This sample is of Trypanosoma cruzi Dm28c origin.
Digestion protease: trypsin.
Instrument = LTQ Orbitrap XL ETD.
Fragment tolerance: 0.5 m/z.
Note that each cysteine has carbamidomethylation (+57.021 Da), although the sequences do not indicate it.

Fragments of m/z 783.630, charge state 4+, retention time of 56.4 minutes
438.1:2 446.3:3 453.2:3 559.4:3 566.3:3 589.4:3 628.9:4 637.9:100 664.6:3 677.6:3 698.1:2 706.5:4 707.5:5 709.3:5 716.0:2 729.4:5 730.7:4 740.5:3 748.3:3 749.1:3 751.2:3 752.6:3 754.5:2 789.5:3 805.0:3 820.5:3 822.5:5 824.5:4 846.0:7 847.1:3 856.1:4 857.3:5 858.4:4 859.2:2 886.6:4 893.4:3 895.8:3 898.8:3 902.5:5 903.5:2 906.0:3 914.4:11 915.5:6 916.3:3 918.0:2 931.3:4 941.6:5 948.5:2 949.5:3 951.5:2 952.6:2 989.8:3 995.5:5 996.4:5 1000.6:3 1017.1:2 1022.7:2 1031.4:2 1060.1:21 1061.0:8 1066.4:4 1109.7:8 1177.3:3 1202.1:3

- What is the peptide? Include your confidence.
  ALDEEMERDNKVFILGEEVGQYQGAYK (99%)

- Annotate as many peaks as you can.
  {"566.3": "y5", "637.9": "y17-H2O³⁺", "729.4": "y6", "857.3": "y7", "858.4": "y7 iso1", "914.4": "y8", "915.5": "y8 iso1", "1060.1": "b18²⁺"}